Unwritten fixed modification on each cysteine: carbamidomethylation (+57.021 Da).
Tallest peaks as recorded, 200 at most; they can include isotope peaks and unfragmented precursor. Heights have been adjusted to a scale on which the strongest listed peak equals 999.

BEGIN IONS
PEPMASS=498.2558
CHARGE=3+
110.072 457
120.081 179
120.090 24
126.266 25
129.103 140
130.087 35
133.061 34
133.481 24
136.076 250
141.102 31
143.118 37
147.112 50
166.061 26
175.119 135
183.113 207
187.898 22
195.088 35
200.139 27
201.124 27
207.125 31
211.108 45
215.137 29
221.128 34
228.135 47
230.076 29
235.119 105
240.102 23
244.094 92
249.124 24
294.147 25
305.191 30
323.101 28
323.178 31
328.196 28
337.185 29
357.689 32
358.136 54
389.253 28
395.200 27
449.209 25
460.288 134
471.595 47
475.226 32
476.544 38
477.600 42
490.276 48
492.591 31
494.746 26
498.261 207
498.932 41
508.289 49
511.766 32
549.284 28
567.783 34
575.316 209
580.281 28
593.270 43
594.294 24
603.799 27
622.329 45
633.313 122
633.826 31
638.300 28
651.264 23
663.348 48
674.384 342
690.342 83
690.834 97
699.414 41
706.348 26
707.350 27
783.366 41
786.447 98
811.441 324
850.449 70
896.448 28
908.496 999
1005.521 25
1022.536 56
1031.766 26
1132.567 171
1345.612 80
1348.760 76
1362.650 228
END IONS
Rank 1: LNDQNPHVDATLR (prob. 0.99)
PTMs: none | Elemental formula: C62H101N21O22 | Theoretical neutral mass: 1491.7430 Da | Precursor mass error: +1.7 ppm | Protein match: Phospholipid-transporting ATPase (SMACR_06469, A0A8S8ZPF4) | Precursor neutral mass: 1491.746 Da
Fragment ions:
y1 +R 175.119
y3 +TL 389.253
y4 +A 460.288
y5 +D 575.316
y6 +V 674.384
y7 +H 811.441
y8 +P 908.496
y9 +N 1022.536
y11^2 +DQ 633.313
y12^2 +N 690.342
b2 +LN 228.135
y9-17 1005.521
y12-17 1362.650
b2-17 211.108
a2 200.139
internal-PH-28 207.125
internal-TL 215.137
internal-ND 230.076
internal-PH 235.119
internal-DQ 244.094
internal-NDQ 358.136
imm H 110.072

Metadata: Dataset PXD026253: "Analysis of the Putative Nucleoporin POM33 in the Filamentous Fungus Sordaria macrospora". The sample was sourced from Sordaria macrospora. Sample conditions: material: mycelium; medium: biomalt maize medium (BMM), liquid; time: 3 days growth; extract: anti-TagRFP-T pulldown, in-gel tryptic digest. The proteins were cleaved with trypsin. These spectra were measured on Q Exactive HF. The peak lists were processed by MaxQuant, which moves fragments of known charge to their 1+ m/z.